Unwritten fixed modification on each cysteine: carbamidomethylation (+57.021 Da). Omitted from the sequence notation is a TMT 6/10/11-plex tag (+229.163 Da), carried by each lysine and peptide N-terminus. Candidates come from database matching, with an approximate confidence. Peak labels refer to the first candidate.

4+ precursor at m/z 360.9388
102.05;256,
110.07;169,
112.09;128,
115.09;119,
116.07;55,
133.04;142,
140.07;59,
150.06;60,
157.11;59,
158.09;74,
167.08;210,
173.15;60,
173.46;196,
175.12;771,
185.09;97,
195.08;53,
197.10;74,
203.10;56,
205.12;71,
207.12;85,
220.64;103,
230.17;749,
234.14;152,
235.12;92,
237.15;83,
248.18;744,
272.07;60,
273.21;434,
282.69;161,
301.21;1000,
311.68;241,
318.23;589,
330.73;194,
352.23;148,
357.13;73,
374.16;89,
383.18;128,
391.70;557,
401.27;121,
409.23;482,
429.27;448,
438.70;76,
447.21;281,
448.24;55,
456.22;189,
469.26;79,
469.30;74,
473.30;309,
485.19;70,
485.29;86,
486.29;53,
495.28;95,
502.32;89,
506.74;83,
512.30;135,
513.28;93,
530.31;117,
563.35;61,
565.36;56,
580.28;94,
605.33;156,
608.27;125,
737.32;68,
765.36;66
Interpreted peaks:
ion	m/z
y1+ +R	175.12
y3+ +PH	409.23
y3++	205.12
y5++ +GR	311.68
y6++ +C	391.70
y7++ +E	456.22
y8++ +T	506.74
b1+ +A	301.21
b2+ +Q	429.27
b3+ +T	530.31
y1-H2O+	157.11
y1-NH3+	158.09
y5-NH3+	605.33
y6-NH3+	765.36
y6-NH3++	383.18
y7-H2O++	447.21
b3-H2O+	512.30
b3-NH3+	513.28
a1+	273.21
a2+	401.27
a3+	502.32
int. PH-CO	207.12
int. PH	235.12
int. CGR	374.16
int. GRPH	448.24
Imm-E	102.05
Imm-H	110.07
Imm-R-NH3	112.09
Imm-C(cam)	133.04
whole tag	230.17
Proposed peptides:
#1 AQTECGRPHR (0.99)
Modifications: only the fixed ones | Elemental formula: C55[13C]4H98N21[15N]O18S | Calculated monoisotopic mass: 1439.7255 Da | Cleavages seen: 7 of 9 | Residues whose order the peaks leave open: G6-R7, P8-H9

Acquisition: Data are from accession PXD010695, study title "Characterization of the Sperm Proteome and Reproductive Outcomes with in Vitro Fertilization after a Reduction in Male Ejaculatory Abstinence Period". Biological source: Homo sapiens. Sperm proteins digested with trypsin; label-free LC-MS/MS proteomics and analysis of lysine modifications (trimethyl, butyryl, propionyl, malonyl). Recorded for this sample: material: sperm from semen; clinical group: normal. Cleaved with trypsin. Spectra from Orbitrap Fusion, fragmentation method HCD.